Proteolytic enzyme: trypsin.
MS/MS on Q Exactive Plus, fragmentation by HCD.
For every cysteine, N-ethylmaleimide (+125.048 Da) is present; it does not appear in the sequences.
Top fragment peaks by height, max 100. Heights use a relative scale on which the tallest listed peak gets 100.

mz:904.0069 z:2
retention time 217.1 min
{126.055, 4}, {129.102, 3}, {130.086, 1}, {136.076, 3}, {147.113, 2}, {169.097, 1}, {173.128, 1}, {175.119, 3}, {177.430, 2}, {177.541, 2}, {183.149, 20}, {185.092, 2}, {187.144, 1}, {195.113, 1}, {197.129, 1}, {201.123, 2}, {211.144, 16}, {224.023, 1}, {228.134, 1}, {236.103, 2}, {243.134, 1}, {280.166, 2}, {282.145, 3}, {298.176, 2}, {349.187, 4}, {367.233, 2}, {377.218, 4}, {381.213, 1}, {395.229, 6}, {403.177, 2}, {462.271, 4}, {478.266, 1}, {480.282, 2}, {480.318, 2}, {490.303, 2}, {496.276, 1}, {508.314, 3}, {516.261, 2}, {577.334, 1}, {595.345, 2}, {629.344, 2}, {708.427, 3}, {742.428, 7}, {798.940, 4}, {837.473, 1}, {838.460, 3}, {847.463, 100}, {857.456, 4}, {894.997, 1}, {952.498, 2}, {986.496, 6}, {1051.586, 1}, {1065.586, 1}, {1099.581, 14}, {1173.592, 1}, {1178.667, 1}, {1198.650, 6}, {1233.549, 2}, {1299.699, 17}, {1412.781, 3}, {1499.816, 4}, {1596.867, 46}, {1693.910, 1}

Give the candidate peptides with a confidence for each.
{"IPPSITVLEDLIICR": 0.99}

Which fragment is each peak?
175.119	y1
403.177	y2
516.261	y3
629.344	y4
742.428	y5
857.456	y6
986.496	y7
1099.581	y8
1198.650	y9
1299.699	y10
1412.781	y11
1499.816	y12
1596.867	y13
798.940	y13++
1693.910	y14
847.463	y14++
211.144	b2
395.229	b4
508.314	b5
708.427	b7
1065.586	b10
1178.667	b11
838.460	y14-H2O++
377.218	b4-H2O
490.303	b5-H2O
183.149	a2
367.233	a4
480.318	a5
894.997	prec-H2O++
173.128	int. SI-CO
185.092	int. PS
195.113	int. PP
201.123	int. SI
243.134	int. LE
280.166	int. PSI-H2O
282.145	int. PPS
298.176	int. PSI
496.276	int. PPSIT
595.345	int. PPSITV